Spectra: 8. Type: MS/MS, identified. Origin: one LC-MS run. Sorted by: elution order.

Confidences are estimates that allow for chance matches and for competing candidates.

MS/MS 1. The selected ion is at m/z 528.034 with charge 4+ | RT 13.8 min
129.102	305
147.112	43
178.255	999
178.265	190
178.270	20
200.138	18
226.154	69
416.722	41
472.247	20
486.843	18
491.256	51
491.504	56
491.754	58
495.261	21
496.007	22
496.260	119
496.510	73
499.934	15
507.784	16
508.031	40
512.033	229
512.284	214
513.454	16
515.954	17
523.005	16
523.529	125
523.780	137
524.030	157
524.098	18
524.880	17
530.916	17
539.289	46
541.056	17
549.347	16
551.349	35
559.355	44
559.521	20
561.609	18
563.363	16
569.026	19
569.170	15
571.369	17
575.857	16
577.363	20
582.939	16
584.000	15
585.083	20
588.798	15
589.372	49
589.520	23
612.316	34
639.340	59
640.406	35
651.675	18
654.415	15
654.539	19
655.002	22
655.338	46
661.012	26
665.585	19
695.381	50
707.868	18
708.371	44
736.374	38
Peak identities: 147.112 is y1 +K | 612.316 is y5 | 639.340 is y10++ | 707.868 is y11++ +H | 472.247 is y11+++ | 736.374 is y12++ +G | 491.256 is y12+++ | 651.675 is y17+++ | 539.289 is b5 | 695.381 is b7 +VG | 416.722 is b8++ +H | 499.934 is b13+++ | 655.002 is b17+++ | 129.102 is y1-H2O | 512.033 is parent-CH4SO++++ | 523.529 is parent-H2O++++ | 512.284 is parent-CH4SO++++ isotope | 523.780 is parent-H2O++++ isotope | 524.030 is parent-H2O++++ 2nd isotope | 655.338 is b17+++ isotope
Top hit: RPPTSVGHYKM(+15.99)VKHRGDK
Confidence: 90%
Close rivals: none found

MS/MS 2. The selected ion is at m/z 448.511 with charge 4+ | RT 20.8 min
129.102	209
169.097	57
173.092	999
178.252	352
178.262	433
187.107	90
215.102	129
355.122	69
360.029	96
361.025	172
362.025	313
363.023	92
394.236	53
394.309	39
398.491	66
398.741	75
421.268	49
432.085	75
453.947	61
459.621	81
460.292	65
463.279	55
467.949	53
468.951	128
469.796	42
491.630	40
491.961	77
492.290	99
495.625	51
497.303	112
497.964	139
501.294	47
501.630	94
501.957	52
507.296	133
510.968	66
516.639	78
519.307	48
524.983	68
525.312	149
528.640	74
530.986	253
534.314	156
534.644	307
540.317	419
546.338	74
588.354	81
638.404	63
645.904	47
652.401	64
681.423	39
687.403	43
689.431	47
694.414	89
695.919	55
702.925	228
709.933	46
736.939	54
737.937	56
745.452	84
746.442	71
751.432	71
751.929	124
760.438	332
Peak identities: 173.092 is y2 +PG | 215.102 is b2 +VD | 421.268 is b7++ | 546.338 is b9++ +LH | 645.904 is b11++ +KA | 709.933 is b12++ +Q | 516.639 is b13+++ +E | 540.317 is b14+++ +A | 187.107 is a2
Top hit: VDTKLKRLHKAQEAPG
Confidence: 90%
Close rivals: none found

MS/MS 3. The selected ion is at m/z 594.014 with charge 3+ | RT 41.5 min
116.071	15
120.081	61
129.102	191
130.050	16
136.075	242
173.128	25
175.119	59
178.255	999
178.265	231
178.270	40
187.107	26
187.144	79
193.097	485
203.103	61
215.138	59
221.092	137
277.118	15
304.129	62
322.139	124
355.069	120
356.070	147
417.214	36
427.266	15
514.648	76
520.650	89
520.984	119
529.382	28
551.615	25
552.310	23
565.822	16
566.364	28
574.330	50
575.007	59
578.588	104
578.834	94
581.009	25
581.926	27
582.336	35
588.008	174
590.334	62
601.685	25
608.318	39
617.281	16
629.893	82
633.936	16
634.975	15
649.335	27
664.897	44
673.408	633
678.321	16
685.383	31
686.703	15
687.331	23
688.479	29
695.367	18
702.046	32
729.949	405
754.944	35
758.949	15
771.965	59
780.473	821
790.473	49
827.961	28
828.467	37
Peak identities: 175.119 is y1 +R | 529.382 is y4 +ILK | 629.893 is y10++ | 673.408 is y11++ +S | 729.949 is y12++ +I | 780.473 is y13++ +T | 520.650 is y13+++ | 575.007 is y14+++ +Y | 221.092 is b2 +GY | 322.139 is b3 +T | 664.897 is y11-NH3++ | 771.965 is y13-NH3++ | 304.129 is b3-H2O | 417.214 is b4-H2O | 193.097 is a2 | 588.008 is parent-H2O+++ | 187.144 is int. TI-CO | 215.138 is int. TI | 136.075 is imm Y | 520.984 is y13+++ isotope
Top hit: GYTISQVRSMKILKR
Confidence: 90%
Close rivals: none found

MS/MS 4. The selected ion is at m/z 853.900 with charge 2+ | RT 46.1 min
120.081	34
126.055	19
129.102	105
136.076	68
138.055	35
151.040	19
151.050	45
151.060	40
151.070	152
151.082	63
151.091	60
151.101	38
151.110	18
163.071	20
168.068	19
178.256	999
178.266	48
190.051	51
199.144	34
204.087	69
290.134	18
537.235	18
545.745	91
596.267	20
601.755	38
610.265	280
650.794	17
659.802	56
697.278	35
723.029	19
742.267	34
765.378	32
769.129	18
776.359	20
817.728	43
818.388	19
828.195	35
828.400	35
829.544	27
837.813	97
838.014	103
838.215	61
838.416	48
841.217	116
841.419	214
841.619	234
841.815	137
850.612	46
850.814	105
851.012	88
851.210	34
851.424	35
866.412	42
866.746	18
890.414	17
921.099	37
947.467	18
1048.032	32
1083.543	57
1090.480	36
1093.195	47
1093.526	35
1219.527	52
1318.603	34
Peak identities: 290.134 is y3 +VGD | 776.359 is b7 | 890.414 is b8 +N | 1090.480 is b10 +AE | 545.745 is b10++ | 1219.527 is b11 +E | 610.265 is b11++ | 1318.603 is b12 +V | 659.802 is b12++ | 537.235 is b10-NH3++ | 601.755 is b11-NH3++ | 650.794 is b12-H2O++
Top hit: NGEKM(+15.99)SINAEEVVVGD
Confidence: 90%
Close rivals: none found

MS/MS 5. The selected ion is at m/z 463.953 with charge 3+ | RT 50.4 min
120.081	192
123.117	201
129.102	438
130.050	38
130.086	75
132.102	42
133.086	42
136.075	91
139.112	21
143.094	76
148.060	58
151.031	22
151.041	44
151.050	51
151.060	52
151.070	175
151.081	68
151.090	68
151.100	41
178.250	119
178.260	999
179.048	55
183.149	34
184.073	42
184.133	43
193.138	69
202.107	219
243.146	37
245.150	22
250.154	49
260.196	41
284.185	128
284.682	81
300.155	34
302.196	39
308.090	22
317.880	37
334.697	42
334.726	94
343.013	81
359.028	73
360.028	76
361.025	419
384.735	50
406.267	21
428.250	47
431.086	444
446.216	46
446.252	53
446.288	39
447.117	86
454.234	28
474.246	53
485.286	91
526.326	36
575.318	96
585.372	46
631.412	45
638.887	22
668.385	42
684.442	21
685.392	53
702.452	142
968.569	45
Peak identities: 132.102 is y1 +L | 260.196 is y2 +K | 631.412 is y6 | 702.452 is y7 +A | 428.250 is b4 | 575.318 is b5 +F | 684.442 is y7-H2O | 120.081 is imm F
Top hit: KALDFIASKGVKL
Confidence: 90%
Close rivals: none found

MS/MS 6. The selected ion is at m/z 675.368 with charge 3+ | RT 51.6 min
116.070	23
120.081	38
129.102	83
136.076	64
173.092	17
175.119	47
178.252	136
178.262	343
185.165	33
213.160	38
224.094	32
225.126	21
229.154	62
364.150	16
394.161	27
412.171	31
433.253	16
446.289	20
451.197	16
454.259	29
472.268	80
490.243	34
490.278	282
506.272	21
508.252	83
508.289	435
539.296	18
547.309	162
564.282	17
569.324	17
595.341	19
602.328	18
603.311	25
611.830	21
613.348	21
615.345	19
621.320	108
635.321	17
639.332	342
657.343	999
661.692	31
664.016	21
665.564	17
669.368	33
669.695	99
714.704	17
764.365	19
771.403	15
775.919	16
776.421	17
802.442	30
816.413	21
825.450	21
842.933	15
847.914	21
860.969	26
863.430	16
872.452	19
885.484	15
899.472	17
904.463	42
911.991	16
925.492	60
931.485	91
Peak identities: 175.119 is y1 +R | 602.328 is y5 | 802.442 is y7 +SL | 931.485 is y8 +E | 433.253 is b7++ | 547.309 is b9++ +LD | 611.830 is b10++ +E | 775.919 is b13++ +SLQ | 825.450 is b14++ +V | 860.969 is b15++ +A | 925.492 is b16++ +E | 603.311 is b10-NH3++ | 669.368 is parent-H2O+++ | 669.695 is parent-NH3+++ | 776.421 is b13++ isotope
Top hit: (-17.03)-QAKLRRELDESLQVAER
Confidence: 90%
Close rivals: none found

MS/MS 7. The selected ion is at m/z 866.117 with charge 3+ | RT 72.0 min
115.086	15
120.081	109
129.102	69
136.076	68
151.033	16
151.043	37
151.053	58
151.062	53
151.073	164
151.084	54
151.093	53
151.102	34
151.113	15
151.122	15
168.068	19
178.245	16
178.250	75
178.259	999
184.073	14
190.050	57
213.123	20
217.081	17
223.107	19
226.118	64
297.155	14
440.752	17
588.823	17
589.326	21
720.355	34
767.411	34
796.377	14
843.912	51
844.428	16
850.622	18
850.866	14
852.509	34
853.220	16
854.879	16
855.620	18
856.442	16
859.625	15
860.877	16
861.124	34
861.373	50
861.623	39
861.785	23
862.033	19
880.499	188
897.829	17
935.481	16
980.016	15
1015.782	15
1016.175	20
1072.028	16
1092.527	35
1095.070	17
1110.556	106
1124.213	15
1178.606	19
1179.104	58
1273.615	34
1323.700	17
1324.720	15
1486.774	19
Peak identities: 223.107 is y2 +FG | 720.355 is y7 | 1110.556 is y11 | 1273.615 is y12 +Y | 767.411 is b7 | 880.499 is b8 +L | 440.752 is b8++ | 588.823 is b11++ +PQA | 1323.700 is b12 +F | 1486.774 is b13 +Y | 1178.606 is b22-H2O++ | 1179.104 is b22-NH3++ | 297.155 is int. PQA | 120.081 is imm F | 136.076 is imm Y | 589.326 is b11++ isotope
Top hit: IGRQSPQLPQAFYPVGHPVDVSFG
Confidence: 90%
Close rivals: none found

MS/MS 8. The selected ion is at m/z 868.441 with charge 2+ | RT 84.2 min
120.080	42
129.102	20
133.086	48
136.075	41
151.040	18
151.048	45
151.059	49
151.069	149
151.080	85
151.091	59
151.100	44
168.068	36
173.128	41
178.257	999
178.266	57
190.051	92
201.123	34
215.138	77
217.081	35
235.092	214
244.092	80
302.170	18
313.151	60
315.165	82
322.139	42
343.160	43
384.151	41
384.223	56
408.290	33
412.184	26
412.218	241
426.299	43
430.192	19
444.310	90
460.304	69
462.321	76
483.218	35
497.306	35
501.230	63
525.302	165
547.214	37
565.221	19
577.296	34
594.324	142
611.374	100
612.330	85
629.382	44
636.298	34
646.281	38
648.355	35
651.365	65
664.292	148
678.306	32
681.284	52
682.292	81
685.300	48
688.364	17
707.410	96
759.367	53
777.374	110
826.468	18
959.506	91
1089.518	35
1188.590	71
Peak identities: 235.092 is y2 +TD | 959.506 is y9 | 244.092 is b3 +AGD | 343.160 is b4 +V | 430.192 is b5 +S | 501.230 is b6 +A | 664.292 is b7 +Y | 777.374 is b8 +I | 1089.518 is b11 +PTN | 1188.590 is b12 +V | 217.081 is y2-H2O | 412.184 is b5-H2O | 483.218 is b6-H2O | 646.281 is b7-H2O | 759.367 is b8-H2O | 315.165 is a4 | 636.298 is a7 | 302.170 is int. SIT | 313.151 is int. PTN | 322.139 is int. SAY | 412.218 is int. PTNV | 525.302 is int. PTNVI | 612.330 is int. PTNVIS | 136.075 is imm Y
Top hit: AGDVSAYIPTNVISITD
Confidence: 99%
Close rivals: none found

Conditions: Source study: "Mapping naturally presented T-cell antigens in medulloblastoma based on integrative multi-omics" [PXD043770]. The sample was taken from Homo sapiens. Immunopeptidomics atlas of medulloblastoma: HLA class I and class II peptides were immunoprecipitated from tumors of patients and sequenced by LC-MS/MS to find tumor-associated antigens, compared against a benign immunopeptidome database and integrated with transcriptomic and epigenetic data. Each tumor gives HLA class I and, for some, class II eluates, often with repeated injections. Recorded for this sample: material: brain tumor tissue; clinical group: medulloblastoma; extract: HLA class II immunoprecipitation (Tü39 and L243). The peptides under study were measured in the absence of a protease digestion step. The instrument was Orbitrap Fusion Lumos, and the fragmentation method was HCD.